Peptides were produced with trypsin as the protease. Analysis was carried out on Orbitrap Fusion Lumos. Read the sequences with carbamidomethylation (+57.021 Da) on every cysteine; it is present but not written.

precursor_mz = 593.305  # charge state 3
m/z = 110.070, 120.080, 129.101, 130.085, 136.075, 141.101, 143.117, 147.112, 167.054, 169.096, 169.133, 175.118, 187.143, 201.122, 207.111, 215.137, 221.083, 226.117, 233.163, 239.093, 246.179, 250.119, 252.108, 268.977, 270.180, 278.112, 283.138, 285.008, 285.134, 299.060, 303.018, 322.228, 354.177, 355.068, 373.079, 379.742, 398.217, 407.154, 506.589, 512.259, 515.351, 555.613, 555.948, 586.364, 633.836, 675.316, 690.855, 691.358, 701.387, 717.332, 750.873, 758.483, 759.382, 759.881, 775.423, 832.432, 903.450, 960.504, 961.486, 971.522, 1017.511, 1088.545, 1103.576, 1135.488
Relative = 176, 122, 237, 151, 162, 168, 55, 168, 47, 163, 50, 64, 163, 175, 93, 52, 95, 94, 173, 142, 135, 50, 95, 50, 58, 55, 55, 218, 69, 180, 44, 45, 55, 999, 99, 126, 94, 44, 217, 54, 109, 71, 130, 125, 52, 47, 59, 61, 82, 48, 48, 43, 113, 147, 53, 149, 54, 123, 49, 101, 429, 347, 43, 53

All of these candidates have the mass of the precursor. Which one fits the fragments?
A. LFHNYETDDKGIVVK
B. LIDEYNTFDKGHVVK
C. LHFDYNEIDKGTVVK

A

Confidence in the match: 99%
Assignments:
129.10 y1-18
506.59 y13^3
110.07 immonium H
233.16 a2
147.11 y1
136.08 immonium Y
130.09 y1-17
759.88 y13^2 isotope
246.18 y2
555.95 y14^3 isotope
379.74 y7^2
120.08 immonium F
759.38 y13^2
515.35 y5
398.22 b3
555.61 y14^3
691.36 y12^2 isotope
690.86 y12^2
270.18 internal-GIV
512.26 b4
1135.49 b9
633.84 y11^2
750.87 y13-17^2
717.33 b12^2
675.32 b5
322.23 y6^2
407.15 internal-NYE
758.48 y7
1103.58 y10